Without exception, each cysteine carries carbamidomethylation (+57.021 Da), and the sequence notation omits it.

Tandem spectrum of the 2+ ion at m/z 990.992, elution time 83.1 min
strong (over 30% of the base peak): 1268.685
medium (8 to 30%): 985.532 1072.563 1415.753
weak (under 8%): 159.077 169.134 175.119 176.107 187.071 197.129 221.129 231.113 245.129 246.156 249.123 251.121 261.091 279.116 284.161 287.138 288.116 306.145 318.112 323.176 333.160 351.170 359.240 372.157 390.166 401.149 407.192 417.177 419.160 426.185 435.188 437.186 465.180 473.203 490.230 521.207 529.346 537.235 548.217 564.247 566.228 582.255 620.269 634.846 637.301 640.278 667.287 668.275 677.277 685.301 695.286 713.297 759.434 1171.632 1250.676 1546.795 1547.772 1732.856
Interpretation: FTGEMFPVSPETEAVIAR
Match probability: 99%
Other possibilities: none close
PTMs: none
Chemical formula: C89H137N21O28S
Monoisotopic mass: 1979.9663 Da
Backbone bonds with an ion: 13 of 17
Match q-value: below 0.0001
Precursor neutral mass: 1979.969 Da
Identified fragments:
m/z 159.077: int TG
m/z 169.134: int PV-CO
m/z 175.119: y1
m/z 187.071: int GE
m/z 197.129: int PV
m/z 221.129: a2
m/z 231.113: b2-H2O
m/z 245.129: int FP
m/z 246.156: y2
m/z 249.123: b2
m/z 251.121: int MF-CO
m/z 261.091: int EM
m/z 279.116: int MF
m/z 284.161: int PVS
m/z 306.145: b3
m/z 318.112: int GEM
m/z 359.240: y3
m/z 407.192: a4
m/z 417.177: b4-H2O
m/z 419.160: int TGEM
m/z 435.188: b4
m/z 465.180: int GEMF
m/z 529.346: y5
m/z 548.217: b5-H2O
m/z 566.228: b5
m/z 634.846: y12++
m/z 685.301: a6
m/z 695.286: b6-H2O
m/z 713.297: b6
m/z 759.434: y7
m/z 985.532: y9
m/z 1072.563: y10
m/z 1171.632: y11
m/z 1250.676: y12-H2O
m/z 1268.685: y12
m/z 1415.753: y13
m/z 1546.795: y14
m/z 1732.856: y16

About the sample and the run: Sample from Microbacterium sp. Sample details: strain: HG3. Digest: trypsin. MS/MS acquired on Q Exactive HF.